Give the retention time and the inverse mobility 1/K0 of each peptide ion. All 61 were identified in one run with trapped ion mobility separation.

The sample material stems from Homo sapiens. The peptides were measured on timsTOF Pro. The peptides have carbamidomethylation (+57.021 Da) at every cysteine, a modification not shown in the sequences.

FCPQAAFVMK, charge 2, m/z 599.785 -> 1/K0 0.912, RT 56.8 min
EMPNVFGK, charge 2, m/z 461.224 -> 1/K0 0.817, RT 46.0 min
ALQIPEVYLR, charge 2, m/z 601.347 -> 1/K0 0.936, RT 70.0 min
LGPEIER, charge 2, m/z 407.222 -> 1/K0 0.768, RT 30.7 min
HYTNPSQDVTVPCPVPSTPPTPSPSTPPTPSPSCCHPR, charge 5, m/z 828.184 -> 1/K0 1.057, RT 55.2 min
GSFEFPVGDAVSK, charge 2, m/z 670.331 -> 1/K0 0.984, RT 61.3 min
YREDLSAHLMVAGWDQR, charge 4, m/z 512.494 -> 1/K0 0.811, RT 57.9 min
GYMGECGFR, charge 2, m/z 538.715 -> 1/K0 0.871, RT 35.6 min
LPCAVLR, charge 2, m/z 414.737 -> 1/K0 0.781, RT 37.5 min
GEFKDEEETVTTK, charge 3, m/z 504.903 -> 1/K0 0.796, RT 27.8 min
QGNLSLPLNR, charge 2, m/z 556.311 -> 1/K0 0.889, RT 47.0 min
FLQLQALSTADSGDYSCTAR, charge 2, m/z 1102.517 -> 1/K0 1.217, RT 68.8 min
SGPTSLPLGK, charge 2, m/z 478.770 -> 1/K0 0.805, RT 37.6 min
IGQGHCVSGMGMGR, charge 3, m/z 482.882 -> 1/K0 0.771, RT 26.6 min
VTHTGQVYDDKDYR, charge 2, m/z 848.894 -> 1/K0 1.056, RT 20.6 min
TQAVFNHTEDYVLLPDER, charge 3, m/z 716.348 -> 1/K0 0.905, RT 62.5 min
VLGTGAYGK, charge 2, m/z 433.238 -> 1/K0 0.805, RT 24.7 min
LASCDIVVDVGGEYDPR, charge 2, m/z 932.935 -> 1/K0 1.150, RT 64.6 min
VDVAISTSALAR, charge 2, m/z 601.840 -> 1/K0 0.935, RT 52.1 min
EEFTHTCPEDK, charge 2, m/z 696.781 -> 1/K0 0.950, RT 20.6 min
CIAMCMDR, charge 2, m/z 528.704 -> 1/K0 0.845, RT 34.7 min
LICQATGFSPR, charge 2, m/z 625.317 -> 1/K0 0.940, RT 41.6 min
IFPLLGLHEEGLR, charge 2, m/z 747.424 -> 1/K0 1.074, RT 72.1 min
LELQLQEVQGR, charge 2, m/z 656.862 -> 1/K0 0.963, RT 53.1 min
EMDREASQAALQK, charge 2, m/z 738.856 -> 1/K0 1.041, RT 24.1 min
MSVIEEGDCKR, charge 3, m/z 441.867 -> 1/K0 0.768, RT 24.9 min
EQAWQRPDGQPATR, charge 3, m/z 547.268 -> 1/K0 0.828, RT 26.6 min
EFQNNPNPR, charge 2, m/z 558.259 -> 1/K0 0.889, RT 18.8 min
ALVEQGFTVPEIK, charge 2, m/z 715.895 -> 1/K0 1.011, RT 68.0 min
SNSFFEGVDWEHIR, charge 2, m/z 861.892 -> 1/K0 1.109, RT 71.0 min
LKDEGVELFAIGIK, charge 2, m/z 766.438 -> 1/K0 1.045, RT 70.9 min
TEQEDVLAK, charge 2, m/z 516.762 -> 1/K0 0.854, RT 24.8 min
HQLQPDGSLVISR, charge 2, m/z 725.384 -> 1/K0 1.002, RT 40.3 min
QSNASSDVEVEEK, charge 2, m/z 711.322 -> 1/K0 0.969, RT 22.2 min
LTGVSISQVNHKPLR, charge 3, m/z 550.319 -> 1/K0 0.843, RT 35.5 min
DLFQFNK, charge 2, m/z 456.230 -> 1/K0 0.790, RT 57.1 min
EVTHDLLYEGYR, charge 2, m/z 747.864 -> 1/K0 1.024, RT 46.4 min
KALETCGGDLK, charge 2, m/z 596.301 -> 1/K0 0.912, RT 19.4 min
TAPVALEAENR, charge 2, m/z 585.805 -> 1/K0 0.888, RT 32.8 min
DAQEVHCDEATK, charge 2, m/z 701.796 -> 1/K0 0.967, RT 14.2 min
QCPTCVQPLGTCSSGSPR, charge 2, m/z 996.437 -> 1/K0 1.129, RT 37.6 min
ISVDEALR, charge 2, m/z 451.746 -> 1/K0 0.799, RT 41.8 min
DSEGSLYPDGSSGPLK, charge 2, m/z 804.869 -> 1/K0 1.020, RT 49.4 min
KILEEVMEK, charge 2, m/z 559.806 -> 1/K0 0.902, RT 35.1 min
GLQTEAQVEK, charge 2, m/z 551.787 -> 1/K0 0.857, RT 24.7 min
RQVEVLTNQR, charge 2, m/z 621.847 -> 1/K0 0.918, RT 21.0 min
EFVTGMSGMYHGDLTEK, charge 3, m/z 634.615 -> 1/K0 0.918, RT 55.4 min
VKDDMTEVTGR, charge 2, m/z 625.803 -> 1/K0 0.927, RT 25.5 min
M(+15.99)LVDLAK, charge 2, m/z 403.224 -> 1/K0 0.772, RT 36.6 min
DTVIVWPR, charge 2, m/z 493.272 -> 1/K0 0.835, RT 59.2 min
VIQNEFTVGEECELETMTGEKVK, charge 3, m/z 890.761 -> 1/K0 1.067, RT 69.0 min
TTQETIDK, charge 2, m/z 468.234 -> 1/K0 0.789, RT 7.5 min
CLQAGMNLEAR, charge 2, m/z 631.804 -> 1/K0 0.925, RT 41.0 min
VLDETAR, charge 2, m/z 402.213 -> 1/K0 0.782, RT 17.3 min
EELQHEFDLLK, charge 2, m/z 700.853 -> 1/K0 1.015, RT 58.6 min
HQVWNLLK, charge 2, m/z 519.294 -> 1/K0 0.874, RT 44.9 min
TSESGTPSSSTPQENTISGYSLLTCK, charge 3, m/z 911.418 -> 1/K0 1.081, RT 60.9 min
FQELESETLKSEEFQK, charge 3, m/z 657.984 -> 1/K0 0.927, RT 48.6 min
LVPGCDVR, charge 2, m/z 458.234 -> 1/K0 0.812, RT 27.7 min
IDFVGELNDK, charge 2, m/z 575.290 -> 1/K0 0.913, RT 62.4 min
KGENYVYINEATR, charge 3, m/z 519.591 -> 1/K0 0.848, RT 35.0 min